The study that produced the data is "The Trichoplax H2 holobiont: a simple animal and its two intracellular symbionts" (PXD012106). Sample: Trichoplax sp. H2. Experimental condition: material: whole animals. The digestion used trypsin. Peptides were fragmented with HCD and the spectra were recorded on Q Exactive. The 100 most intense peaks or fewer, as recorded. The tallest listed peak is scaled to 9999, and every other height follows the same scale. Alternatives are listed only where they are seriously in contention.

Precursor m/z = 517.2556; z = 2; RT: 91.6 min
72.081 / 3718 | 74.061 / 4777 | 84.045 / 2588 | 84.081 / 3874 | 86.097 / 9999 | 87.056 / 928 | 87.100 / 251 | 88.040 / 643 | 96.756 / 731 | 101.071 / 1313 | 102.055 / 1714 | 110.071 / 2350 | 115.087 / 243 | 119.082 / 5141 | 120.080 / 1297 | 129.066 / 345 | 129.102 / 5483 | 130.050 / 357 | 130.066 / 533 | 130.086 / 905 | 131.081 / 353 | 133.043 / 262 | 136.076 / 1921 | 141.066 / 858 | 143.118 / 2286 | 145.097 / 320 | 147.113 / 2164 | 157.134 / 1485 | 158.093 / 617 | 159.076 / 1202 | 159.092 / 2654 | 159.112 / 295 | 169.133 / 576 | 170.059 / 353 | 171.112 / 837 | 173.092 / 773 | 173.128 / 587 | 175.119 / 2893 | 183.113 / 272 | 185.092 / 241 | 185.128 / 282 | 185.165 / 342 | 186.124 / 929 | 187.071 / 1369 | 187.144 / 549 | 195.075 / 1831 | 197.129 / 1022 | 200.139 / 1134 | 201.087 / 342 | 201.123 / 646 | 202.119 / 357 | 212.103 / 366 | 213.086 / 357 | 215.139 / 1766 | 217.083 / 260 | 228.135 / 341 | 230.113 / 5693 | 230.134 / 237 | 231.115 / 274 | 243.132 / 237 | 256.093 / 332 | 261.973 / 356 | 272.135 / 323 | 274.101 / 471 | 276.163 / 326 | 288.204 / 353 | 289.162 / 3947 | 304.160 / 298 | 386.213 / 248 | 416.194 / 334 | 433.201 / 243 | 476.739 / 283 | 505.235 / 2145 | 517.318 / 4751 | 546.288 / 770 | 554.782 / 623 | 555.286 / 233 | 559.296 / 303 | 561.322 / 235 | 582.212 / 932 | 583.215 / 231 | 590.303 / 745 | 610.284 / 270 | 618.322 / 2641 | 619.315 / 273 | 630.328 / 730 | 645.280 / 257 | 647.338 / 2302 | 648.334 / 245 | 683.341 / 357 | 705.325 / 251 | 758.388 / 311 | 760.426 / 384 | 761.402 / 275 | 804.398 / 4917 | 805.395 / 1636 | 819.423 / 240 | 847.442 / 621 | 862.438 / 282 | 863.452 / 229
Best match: TQWLTDNR
Est. probability: 99%
Modified residues: none; Chemical formula: C44H68N14O15; Calculated monoisotopic mass: 1032.4989 Da; Error: -2.1 ppm; Explained intensity: 42%; Backbone bonds with an ion: 6 of 7; Protein match: Spectrin beta chain (TRIADDRAFT_32414, B3SAT8); Protein positions: 411-418; Residues whose order the peaks leave open: T1-Q2
Peak assignments:
74.061: a1
84.045: Q-17 immonium
86.097: L/I immonium
87.056: N immonium
87.100: L/I immonium isotope
88.040: D immonium
101.071: Q immonium
158.093: y1-17
159.092: W immonium
175.119: y1
202.119: a2
212.103: b2-18
213.086: b2-17
230.113: b2
231.115: b2 isotope
272.135: y2-17
289.162: y2
416.194: b3
505.235: y4
618.322: y5
630.328: b5
804.398: y6
805.395: y6 isotope